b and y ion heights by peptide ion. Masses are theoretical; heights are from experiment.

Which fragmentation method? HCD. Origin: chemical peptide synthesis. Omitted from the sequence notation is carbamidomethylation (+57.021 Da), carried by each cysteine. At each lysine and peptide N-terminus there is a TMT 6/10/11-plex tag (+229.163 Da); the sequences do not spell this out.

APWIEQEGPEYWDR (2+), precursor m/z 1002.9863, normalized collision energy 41
175.119 76 y1
290.146 8 y2
301.207 100 b1
398.260 14 b2
476.225 11 y3
584.339 29 b3
639.289 30 y4
697.423 16 b4
768.331 1 y5
826.466 14 b5
865.384 9 y6
922.405 33 y7
954.525 6 b6
1051.448 7 y8
1083.567 4 b7
1140.589 3 b8
1179.506 6 y9
1308.549 8 y10
1366.684 1 b10
1421.633 6 y11
1607.713 2 y12
1704.765 3 y13

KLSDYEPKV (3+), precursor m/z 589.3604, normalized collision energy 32
286.702 7 y3^2
294.218 6 b1^2
350.760 9 b2^2
394.276 10 b3^2
451.789 100 b4^2
475.344 4 y2
533.321 13 b5^2
572.397 55 y3
587.428 2 b1
597.842 77 b6^2
646.369 3 b7^2
701.440 6 y4
864.503 25 y5
902.571 3 b4
979.530 3 y6
1065.635 1 b5
1066.562 3 y7
1179.646 2 y8
1194.677 7 b6

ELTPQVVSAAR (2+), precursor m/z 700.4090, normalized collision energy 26
246.156 4 y2
317.193 5 y3
359.213 71 b1
404.225 8 y4
414.240 3 y8^2
472.297 52 b2
503.294 10 y5
573.345 100 b3
670.397 2 b4
730.421 3 y7
798.456 24 b5
827.473 92 y8
897.524 22 b6
928.521 36 y9
996.593 17 b7
1041.605 45 y10
1083.625 7 b8
1154.662 7 b9
1225.699 18 b10

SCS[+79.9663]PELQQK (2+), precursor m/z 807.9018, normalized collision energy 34
317.202 30 b1
376.276 43 y1
477.233 23 b2
504.334 30 y2
632.393 29 y3
644.231 4 b3
745.477 27 y4
870.327 8 b5
874.520 6 y5
971.572 100 y6
983.411 5 b6
1111.469 2 b7
1239.528 3 b8